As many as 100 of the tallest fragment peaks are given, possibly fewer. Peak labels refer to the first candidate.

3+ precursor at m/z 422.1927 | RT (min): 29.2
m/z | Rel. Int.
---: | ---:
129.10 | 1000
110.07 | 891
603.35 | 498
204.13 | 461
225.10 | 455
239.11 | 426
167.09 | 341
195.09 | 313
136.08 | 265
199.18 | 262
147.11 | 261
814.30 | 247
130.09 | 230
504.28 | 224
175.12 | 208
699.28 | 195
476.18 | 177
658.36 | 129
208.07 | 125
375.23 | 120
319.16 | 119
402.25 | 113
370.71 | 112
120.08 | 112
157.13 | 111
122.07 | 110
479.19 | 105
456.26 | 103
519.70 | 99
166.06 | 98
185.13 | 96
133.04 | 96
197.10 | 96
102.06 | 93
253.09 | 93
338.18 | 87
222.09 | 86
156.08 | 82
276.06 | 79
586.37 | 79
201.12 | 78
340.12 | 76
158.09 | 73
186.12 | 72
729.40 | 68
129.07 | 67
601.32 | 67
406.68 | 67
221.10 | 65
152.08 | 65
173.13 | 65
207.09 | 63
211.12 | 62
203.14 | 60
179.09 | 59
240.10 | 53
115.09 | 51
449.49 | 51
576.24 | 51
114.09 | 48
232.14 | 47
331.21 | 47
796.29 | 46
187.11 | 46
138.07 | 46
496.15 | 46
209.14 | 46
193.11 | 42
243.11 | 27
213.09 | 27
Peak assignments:
y_1 +K	147.11
y_2 +G	204.13
y_3 +D	319.16
y_4 +C(cam)	479.19
y_4^2	240.10
y_6 +GY	699.28
y_7 +N(deam)	814.30
y_8^2 +H	476.18
y_9^2 +S	519.70
y_10^2 +I	576.24
y_1-H2O	129.10
y_1-NH3	130.09
y_2-H2O	186.12
y_2-NH3	187.11
y_7-H2O	796.29
a_2	199.18
internal ISH	338.18
internal SHN(deam)	340.12
internal N(deam)GYC(cam)	496.15
immonium H	110.07
immonium C(cam)	133.04
immonium Y	136.08
Top candidate: LISHN(deam)GYC(cam)DGK
Certainty: very strong, 99%
Mods: deamidation on N5 and carbamidomethylation on C8 | Elemental formula: C53H81N15O19S | Intensity explained: 47% | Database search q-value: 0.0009

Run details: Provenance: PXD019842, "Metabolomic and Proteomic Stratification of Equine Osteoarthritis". The sample originates from Equus caballus. Digestion of the proteins employed trypsin. MS used: Q Exactive.